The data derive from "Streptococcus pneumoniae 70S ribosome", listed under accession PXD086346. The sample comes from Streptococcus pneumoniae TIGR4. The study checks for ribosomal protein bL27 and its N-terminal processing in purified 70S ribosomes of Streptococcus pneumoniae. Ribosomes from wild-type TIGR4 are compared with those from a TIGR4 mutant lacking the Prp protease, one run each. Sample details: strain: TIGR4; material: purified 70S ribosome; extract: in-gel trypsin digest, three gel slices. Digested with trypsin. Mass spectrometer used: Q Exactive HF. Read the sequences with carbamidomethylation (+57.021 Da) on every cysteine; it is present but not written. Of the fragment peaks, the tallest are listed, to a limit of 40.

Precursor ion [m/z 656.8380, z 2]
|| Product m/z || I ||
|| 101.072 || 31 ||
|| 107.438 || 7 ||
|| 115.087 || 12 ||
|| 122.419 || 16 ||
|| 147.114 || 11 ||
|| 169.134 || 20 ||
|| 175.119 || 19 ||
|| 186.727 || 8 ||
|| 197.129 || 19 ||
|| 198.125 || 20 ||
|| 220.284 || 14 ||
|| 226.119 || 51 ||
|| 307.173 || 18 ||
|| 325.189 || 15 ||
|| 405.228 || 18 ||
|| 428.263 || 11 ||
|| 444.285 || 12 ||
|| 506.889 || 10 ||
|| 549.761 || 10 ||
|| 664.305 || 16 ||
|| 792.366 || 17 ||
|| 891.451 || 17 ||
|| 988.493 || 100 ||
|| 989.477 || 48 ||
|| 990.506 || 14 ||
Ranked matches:
  VPQPVQSGDMVR: 98%
Modifications: none
Explained intensity: 69%
Precursor neutral mass: 1311.661 Da
Fragment assignments: 175.119 [y1] | 405.228 [y3] | 664.305 [y6] | 792.366 [y7] | 891.451 [y8] | 988.493 [y9] | 197.129 [b2] | 325.189 [b3] | 549.761 [y10-H2O 2+] | 307.173 [b3-H2O] | 169.134 [a2] | 198.125 [internal PQ-CO] | 226.119 [internal PQ] | 101.072 [immonium Q]